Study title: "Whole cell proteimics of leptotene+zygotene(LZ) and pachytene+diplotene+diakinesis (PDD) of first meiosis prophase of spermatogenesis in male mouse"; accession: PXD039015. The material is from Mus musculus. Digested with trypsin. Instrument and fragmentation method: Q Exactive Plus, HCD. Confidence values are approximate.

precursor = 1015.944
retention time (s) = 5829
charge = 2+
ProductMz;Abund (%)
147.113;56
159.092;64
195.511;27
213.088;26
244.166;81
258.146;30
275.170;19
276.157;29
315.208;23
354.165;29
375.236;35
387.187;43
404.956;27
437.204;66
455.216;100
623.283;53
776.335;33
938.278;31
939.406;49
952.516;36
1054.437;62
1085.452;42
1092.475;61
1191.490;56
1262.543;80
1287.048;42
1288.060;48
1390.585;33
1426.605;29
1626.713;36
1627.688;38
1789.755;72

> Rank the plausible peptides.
{"(pyro)-QLETWQAHDYGNAEEEK": "very high"}

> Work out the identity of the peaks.
- y1, 147.113
- imm(W), 159.092
- y2-H2O, 258.146
- y2, 276.157
- b3, 354.165
- y3-H2O, 387.187
- b4-H2O, 437.204
- b4, 455.216
- b5-H2O, 623.283
- y7, 776.335
- y8, 939.406
- y9, 1054.437
- b9, 1092.475
- y10, 1191.490
- y11, 1262.543
- y12, 1390.585
- b12, 1426.605
- y15-NH3, 1789.755

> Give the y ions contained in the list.
y1, y2, y7, y8, y9, y10, y11 and y12.

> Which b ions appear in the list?
b3, b4, b9 and b12.

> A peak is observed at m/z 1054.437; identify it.
Peak at m/z 1054.437, assigned y9: the last 9 residues (DYGNAEEEK), charge 1+.

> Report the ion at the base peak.
Identity of m/z 455.216: b4 - the first 4 residues (QLET), charge 1+.